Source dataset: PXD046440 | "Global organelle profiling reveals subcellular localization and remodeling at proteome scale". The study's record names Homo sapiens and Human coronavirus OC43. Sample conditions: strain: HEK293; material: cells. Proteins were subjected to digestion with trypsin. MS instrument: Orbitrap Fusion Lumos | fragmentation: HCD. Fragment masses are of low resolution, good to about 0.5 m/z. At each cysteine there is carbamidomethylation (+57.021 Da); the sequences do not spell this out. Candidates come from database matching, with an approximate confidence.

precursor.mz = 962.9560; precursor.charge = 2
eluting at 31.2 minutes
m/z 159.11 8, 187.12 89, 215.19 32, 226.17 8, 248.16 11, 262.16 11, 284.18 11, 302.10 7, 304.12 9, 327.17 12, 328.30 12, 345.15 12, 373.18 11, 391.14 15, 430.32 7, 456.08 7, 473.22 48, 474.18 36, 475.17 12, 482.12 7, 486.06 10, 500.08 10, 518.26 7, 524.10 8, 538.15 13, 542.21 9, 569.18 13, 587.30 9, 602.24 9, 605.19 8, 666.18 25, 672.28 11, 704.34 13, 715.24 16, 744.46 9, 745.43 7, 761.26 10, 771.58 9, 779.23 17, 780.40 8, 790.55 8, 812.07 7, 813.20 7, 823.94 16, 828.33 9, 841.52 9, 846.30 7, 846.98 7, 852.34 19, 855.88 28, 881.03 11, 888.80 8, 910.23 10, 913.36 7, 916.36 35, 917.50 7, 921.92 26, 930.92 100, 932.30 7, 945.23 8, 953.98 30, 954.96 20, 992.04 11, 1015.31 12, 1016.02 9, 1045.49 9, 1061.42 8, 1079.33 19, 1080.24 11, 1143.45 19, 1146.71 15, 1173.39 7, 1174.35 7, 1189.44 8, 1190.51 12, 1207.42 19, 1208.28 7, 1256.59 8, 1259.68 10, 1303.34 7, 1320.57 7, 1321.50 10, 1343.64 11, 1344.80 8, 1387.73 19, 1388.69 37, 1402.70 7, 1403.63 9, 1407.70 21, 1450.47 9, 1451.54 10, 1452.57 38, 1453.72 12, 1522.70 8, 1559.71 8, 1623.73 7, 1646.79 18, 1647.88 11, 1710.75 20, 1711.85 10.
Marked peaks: 187.12 a2, 215.19 b2, 262.16 y2, 284.18 b3-H2O, 302.10 b3, 373.18 y3-H2O, 391.14 y3, 500.08 b5-H2O, 518.26 b5, 538.15 y4, 587.30 b6-H2O, 605.19 b6, 666.18 y5, 704.34 y11(2+), 761.26 y6-H2O, 779.23 y6, 780.40 y6+i, 828.33 b8-H2O, 846.30 b8, 846.98 y14-H2O(2+), 855.88 y14(2+), 916.36 y7, 917.50 y7+i, 953.98 prec-H2O(2+), 1061.42 y8-H2O, 1079.33 y8, 1080.24 y8+i, 1189.44 y9-H2O, 1190.51 y9-NH3, 1207.42 y9, 1208.28 y9+i, 1259.68 b11, 1320.57 y10, 1387.73 b12, 1407.70 y11, 1522.70 y12, 1623.73 y13, 1646.79 b14-NH3, 1647.88 b14-NH3+i, 1710.75 y14, 1711.85 y14+i
Top candidate: TLSTDSIQYHLQM[+15.9949]EDK, probability 90%
Theoretical neutral mass: 1923.8884 Da
Matched intensity: 44%
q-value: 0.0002
Organism: Homo sapiens
Measured neutral mass: 1923.897 Da
Residues whose order the peaks leave open: T1-L2, D15-K16